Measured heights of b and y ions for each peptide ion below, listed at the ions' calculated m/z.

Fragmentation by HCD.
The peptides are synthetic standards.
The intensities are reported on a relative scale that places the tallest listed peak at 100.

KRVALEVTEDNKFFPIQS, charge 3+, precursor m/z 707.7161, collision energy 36
106.05 31 y1
234.11 79 y2
284.70 6 b5++
285.20 8 b2
349.22 17 b6++
398.76 24 b7++
444.25 37 y4
449.28 9 b8++
455.31 7 b4
513.80 10 b9++
568.39 11 b5
571.31 13 b10++
591.31 7 y5
628.34 8 b11++
692.38 37 b12++
697.44 69 b6
765.92 60 b13++
796.50 32 b7
839.45 100 b14++
887.98 8 b15++
897.55 10 b8
944.52 28 b16++
1026.59 15 b9
1141.62 19 b10
1255.66 9 b11

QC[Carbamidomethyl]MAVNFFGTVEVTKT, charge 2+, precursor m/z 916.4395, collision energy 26
248.16 22 y2
289.10 39 b2
349.21 21 y3
420.14 14 b3
448.28 22 y4
491.17 25 b4
590.24 19 b5
777.44 19 y7
834.46 27 y8
981.53 55 y9
1128.59 38 y10
1242.64 100 y11
1341.70 36 y12
1412.74 35 y13
1543.78 15 y14

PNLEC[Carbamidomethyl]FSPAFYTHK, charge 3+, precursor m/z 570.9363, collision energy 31
147.11 24 y1
212.10 26 b2
284.17 17 y2
325.19 16 b3
385.22 21 y3
432.22 55 y7++
454.23 22 b4
475.74 5 y8++
548.28 25 y4
614.26 63 b5
695.35 47 y5
761.33 26 b6
766.39 33 y6
848.36 15 b7
863.44 100 y7
950.47 12 y8

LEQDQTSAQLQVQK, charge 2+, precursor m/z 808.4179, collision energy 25
147.11 27 y1
243.13 38 b2
275.17 53 y2
371.19 36 b3
374.24 72 y3
486.22 33 b4
501.78 1 y9++
502.30 60 y4
565.81 3 y10++
614.28 28 b5
615.38 51 y5
623.33 1 y11++
687.35 86 y12++
715.33 27 b6
743.44 44 y6
751.88 9 y13++
802.36 8 b7
814.48 52 y7
873.39 12 b8
901.51 100 y8
1001.45 17 b9
1002.56 99 y9
1114.54 18 b10
1130.62 36 y10
1242.60 16 b11
1245.64 58 y11
1341.66 17 b12
1373.70 13 y12
1469.72 6 b13
1502.74 1 y13

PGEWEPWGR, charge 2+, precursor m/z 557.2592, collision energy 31
155.08 27 b2
175.12 10 y1
232.14 5 y2
258.14 2 y4++
284.12 46 b3
418.22 5 y3
470.20 12 b4
515.27 100 y4
599.25 19 b5
644.32 33 y5
696.30 1 b6
830.39 51 y6
959.44 24 y7
1016.46 68 y8

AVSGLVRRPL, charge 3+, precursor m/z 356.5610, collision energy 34
132.10 5 y1
171.11 8 b2
229.15 10 y2
258.14 9 b3
271.18 1 y4++
320.72 2 y5++
377.26 1 y6++
405.77 6 y7++
420.26 1 b8++
449.29 100 y8++
498.82 18 y9++
640.43 1 y5
897.56 1 y8

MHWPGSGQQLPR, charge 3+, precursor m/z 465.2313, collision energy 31
136.59 4 y2++
175.12 28 y1
193.13 2 y3++
228.10 1 b3++
257.16 1 y4++
269.11 54 b2
272.17 83 y2
276.62 1 b4++
305.13 1 b5++
321.19 1 y5++
348.65 1 b6++
377.16 8 b7++
385.26 60 y3
441.19 3 b8++
455.19 79 b3
470.25 4 y9++
513.31 100 y4
552.24 2 b4
563.29 1 y10++
609.26 15 b5
641.37 13 y5
696.29 11 b6
698.39 10 y6
753.31 10 b7
785.43 4 y7
842.45 4 y8
881.37 7 b8
939.50 1 y9
1009.43 4 b9

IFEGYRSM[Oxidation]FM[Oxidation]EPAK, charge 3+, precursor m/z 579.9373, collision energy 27
147.11 3 y1
261.16 19 b2
315.20 6 y3
390.20 1 b3
444.25 1 y4
564.76 1 y9++
591.28 1 y5
646.29 2 y10++
674.80 29 y11++
738.35 1 y6
739.33 100 y12++
812.86 58 y13++

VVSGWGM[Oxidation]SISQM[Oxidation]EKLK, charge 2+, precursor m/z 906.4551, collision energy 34
147.11 56 y1
199.14 84 b2
260.20 56 y2
286.18 17 b3
343.20 22 b4
388.29 38 y3
517.33 29 y4
529.28 20 b5
586.30 21 b6
733.33 31 b7
763.87 25 y13++
879.46 100 y7
992.54 31 y8
1079.58 46 y9
1283.63 30 y11

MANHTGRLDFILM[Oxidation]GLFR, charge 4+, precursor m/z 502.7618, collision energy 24
175.12 5 y1
320.17 9 y5++
322.19 18 y2
376.71 11 y6++
435.27 5 y3
457.24 3 b12+++
485.27 3 y12+++
492.29 59 y4
498.74 9 b9++
506.25 11 b13+++
572.27 67 b10++
626.33 5 y16+++
628.81 100 b11++
639.33 38 y5
685.36 43 b12++
752.41 10 y6
787.38 11 b14++

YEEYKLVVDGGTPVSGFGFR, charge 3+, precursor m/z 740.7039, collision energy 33
175.12 10 y1
293.11 30 b2
322.19 1 y2
379.21 7 y3
422.16 18 b3
433.73 37 y8++
463.24 1 b7++
484.25 2 y9++
526.28 5 y4
583.30 26 y5
585.22 6 b4
627.31 1 b11++
670.33 99 y6
713.31 3 b5
769.40 33 y7
818.45 1 y16++
826.40 12 b6
866.45 100 y8
925.47 13 b7
967.50 3 y9
1024.52 7 y10
1024.54 7 b8
1081.54 5 y11
1139.56 3 b9
1196.57 7 y12
1196.58 7 b10
1253.60 4 b11
1295.64 3 y13
1354.65 3 b12
1394.71 1 y14

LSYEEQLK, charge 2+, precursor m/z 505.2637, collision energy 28
147.11 5 y1
201.12 43 b2
260.20 4 y2
364.19 1 b3
388.26 5 y3
405.21 26 y6++
448.72 3 y7++
493.23 1 b4
517.30 21 y4
622.27 1 b5
646.34 35 y5
750.33 3 b6
809.40 100 y6
863.41 1 b7
896.44 89 y7